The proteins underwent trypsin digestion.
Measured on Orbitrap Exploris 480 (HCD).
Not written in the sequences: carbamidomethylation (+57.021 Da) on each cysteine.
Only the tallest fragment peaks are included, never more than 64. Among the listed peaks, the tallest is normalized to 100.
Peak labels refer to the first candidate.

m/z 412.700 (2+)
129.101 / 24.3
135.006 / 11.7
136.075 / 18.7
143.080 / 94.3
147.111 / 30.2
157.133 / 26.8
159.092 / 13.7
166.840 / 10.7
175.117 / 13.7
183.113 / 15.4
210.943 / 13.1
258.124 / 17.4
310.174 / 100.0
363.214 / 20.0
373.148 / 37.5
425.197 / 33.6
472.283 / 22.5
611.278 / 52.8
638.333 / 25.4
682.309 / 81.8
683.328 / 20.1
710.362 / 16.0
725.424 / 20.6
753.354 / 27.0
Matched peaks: 147.111 is y1; 310.174 is y2; 425.197 is y3; 611.278 is y4; 682.309 is y5; 753.354 is y6; 143.080 is b2; 129.101 is y1-H2O; 258.124 is internal AW; 373.148 is internal AWD; 136.075 is imm. Y; 159.092 is imm. W
Putative IDs:
1. AAAWDYK [very high]
Modified residues: none | Chemical formula: C39H53N9O11 | Calculated mass: 823.3865 Da | Intensity explained: 71% | Bonds covered: 6 of 6 | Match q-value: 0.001 | Residues the ladder does not order: none